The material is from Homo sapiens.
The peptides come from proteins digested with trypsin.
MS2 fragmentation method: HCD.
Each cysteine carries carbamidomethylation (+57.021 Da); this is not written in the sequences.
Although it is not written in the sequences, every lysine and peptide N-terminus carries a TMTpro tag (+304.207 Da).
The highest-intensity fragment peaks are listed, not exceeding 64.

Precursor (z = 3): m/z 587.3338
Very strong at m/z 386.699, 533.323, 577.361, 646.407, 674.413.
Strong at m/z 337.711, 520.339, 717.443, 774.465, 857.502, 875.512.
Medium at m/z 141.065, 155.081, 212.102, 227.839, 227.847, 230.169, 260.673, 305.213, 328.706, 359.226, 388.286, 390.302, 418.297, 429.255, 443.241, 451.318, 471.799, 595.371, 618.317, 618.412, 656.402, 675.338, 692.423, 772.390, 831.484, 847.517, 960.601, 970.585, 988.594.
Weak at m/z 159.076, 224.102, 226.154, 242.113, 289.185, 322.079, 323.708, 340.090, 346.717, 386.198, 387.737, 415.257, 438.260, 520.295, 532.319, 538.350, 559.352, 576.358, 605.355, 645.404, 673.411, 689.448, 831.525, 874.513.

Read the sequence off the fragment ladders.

Taking the precursor at m/z 587.3338 with its charge of 3+, we get a neutral mass of 1758.980 Da.

y series, read from the C-terminus, beginning at water plus a proton (19.018):
y1 451.318: +432.300 = K(+304.21)
y2 618.317: +166.999 = S(+79.97)
y3 675.338: +57.021 = G
y4 772.390: +97.052 = P
From: last y ion; to: whole peptide (MH+); difference: 987.60 = a gap (residues unknown)

b ladder, read from the N-terminal end, beginning with a proton (1.007):
b1 418.297: +417.290 = L/I with the terminal +304.21
b2 533.323: +115.026 = D
b3 646.407: +113.084 = L/I
b4 717.443: +71.036 = A
b5 774.465: +57.022 = G
b6 875.512: +101.047 = T
b7 988.594: +113.082 = L/I

The assignment is LDLAGTLPGS(ph)K, and calculation gives its mass as 1758.978 Da. Telling L from I takes more than these masses.

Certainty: confident, 99%
Identified fragments: 451.32 [y1], 618.32 [y2], 675.34 [y3], 772.39 [y4], 386.70 [y4++], 443.24 [y5++], 418.30 [b1], 533.32 [b2], 646.41 [b3], 717.44 [b4], 774.47 [b5], 875.51 [b6], 988.59 [b7], 520.34 [y2-H3PO4], 260.67 [y2-H3PO4++], 577.36 [y3-H3PO4], 289.19 [y3-H3PO4++], 674.41 [y4-H3PO4], 337.71 [y4-H3PO4++], 857.50 [b6-H2O], 970.59 [b7-H2O], 390.30 [a1], 618.41 [a3], 689.45 [a4], 847.52 [a6], 960.60 [a7], 141.07 [int GT-H2O], 155.08 [int PG], 159.08 [int GT], 322.08 [int PGS(ph)], 305.21 [tag ion]